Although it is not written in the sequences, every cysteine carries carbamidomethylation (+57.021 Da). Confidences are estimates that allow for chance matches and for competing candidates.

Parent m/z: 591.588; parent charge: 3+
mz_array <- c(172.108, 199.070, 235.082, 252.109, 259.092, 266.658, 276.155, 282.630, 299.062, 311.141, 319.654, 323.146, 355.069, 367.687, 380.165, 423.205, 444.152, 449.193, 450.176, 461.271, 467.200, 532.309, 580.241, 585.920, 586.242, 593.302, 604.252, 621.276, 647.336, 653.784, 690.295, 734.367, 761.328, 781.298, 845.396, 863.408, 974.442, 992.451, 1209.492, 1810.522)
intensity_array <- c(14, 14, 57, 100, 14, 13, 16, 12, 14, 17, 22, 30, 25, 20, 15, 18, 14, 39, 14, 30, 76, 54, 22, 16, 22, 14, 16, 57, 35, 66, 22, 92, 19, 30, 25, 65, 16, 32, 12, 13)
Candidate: NHAGSPGCEESDAGKEK
Estimated confidence: very high
Alternatives: none close
Mods: only the fixed ones | Formula: C69H109N23O30S | Theoretical neutral mass: 1771.7431 Da | Share of listed intensity explained: 82% | Bond coverage: 13 of 16 | Source protein: Caspase-2 (CASP2, P42575) | Residues: 336-352 | Stretches of unproven order: N1-H2, G14-K15, E16-K17
Fragment annotation: 252.109 = b2; 734.367 = y7; 467.200 = b5; 653.784 = y12++; 863.408 = y8; 235.082 = b2-NH3; 621.276 = b7; 532.309 = y5; 449.193 = b5-H2O; 647.336 = y6; 992.451 = y9; 781.298 = b8; 323.146 = b3; 461.271 = y4; 845.396 = y8-H2O; 367.687 = y7++; 761.328 = y15++; 423.205 = y8-H2O++; 311.141 = b7++; 276.155 = y2; 974.442 = y9-H2O; 604.252 = b7-NH3; 380.165 = b4; 444.152 = internal PGCE; 450.176 = b5-NH3; 259.092 = internal EE; 266.658 = y5++; 282.630 = b6++

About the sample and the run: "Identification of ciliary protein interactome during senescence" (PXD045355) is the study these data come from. The sample was sourced from Homo sapiens. Experimental condition: strain: RPTEC/TERT1; material: renal proximal tubular epithelial cells; genotype: APEX2 only; extract: streptavidin enrichment of biotinylated proteins. The protease used was trypsin. Source instrument: Q Exactive.